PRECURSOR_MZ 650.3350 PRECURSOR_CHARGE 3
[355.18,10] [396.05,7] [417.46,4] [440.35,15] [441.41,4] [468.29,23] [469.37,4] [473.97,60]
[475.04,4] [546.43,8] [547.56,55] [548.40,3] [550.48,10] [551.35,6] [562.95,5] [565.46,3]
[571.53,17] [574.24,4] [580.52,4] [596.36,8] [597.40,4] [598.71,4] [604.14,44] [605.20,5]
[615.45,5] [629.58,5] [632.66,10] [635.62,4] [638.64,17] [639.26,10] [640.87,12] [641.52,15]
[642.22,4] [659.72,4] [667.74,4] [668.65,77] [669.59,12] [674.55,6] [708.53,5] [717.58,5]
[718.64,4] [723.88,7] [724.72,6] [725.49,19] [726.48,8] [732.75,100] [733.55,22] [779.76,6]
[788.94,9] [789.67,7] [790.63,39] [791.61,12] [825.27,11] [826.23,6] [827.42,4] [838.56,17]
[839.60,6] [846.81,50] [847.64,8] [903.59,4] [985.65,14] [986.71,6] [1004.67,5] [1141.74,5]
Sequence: EQDLQELFRPFGNISR
ID confidence: 99%
Mods: none; Formula: C86H133N25O27; Calculated monoisotopic mass: 1947.9803 Da; Precursor error: +1.5 ppm; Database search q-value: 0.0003; Protein match: Eukaryotic translation initiation factor 3 subunit G (SELMODRAFT_269321, D8SWT6); Position in protein: 219-234; Measured neutral mass: 1947.983 Da
What each peak is: 546.43 y5; 790.63 y7; 473.97 y8++; 547.56 y9++; 604.14 y10++; 668.65 y11++; 732.75 y12++; 788.94 y13++; 846.81 y14++; 580.52 b9++; 355.18 b3-H2O; 468.29 b4-H2O; 596.36 b5-H2O; 571.53 b9-H2O++; 469.37 b4-H2O isotope; 597.40 b5-H2O isotope; 791.61 y7 isotope

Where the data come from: Organism: Selaginella moellendorffii. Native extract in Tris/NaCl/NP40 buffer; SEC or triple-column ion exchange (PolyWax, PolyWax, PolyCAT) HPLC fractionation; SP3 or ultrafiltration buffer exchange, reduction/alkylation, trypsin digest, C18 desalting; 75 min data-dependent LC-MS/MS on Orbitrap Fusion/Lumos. The sample: run type: fraction series; material: green tissue; extract: native protein extract, size exclusion chromatography; fraction: SEC fraction 06. Digestion enzyme: trypsin. Measured on Orbitrap Fusion Lumos. Low-resolution MS/MS; allow 0.5 m/z on fragment masses.